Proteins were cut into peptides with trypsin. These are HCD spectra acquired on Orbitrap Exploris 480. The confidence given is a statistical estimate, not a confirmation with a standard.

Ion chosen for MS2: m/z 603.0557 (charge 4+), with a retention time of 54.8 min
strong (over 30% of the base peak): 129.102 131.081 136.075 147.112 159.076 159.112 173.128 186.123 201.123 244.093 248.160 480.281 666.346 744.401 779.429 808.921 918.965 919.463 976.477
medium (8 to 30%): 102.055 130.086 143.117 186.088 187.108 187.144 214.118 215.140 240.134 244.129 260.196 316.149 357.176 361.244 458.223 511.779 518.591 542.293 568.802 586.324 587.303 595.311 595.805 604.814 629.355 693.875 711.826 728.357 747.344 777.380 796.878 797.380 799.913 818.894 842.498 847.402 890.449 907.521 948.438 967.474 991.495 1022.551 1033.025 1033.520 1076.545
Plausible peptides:
#1 ASVSIDGYETETADKPKVEEIK (prob. 99%)
Calculated mass: 2408.1959 Da
Share of listed intensity explained: 43%
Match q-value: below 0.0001
Measured neutral mass: 2408.194 Da
Residues whose order the peaks leave open: A1-S2, T12-K15, P16-E20
Assignments: 147.112 [y1], 260.196 [y2], 842.498 [y7], 629.355 [y11^2], 693.875 [y12^2], 744.401 [y13^2], 808.921 [y14^2], 890.449 [y15^2], 918.965 [y16^2], 976.477 [y17^2], 1033.025 [y18^2], 1076.545 [y19^2], 159.076 [b2], 129.102 [y1-H2O], 130.086 [y1-NH3], 799.913 [y14-H2O^2], 967.474 [y17-H2O^2], 240.134 [b3-H2O], 131.081 [a2], 316.149 [int(SID)], 102.055 [imm. E], 136.075 [imm. Y], 919.463 [y16^2+i], 1033.520 [y18^2+i]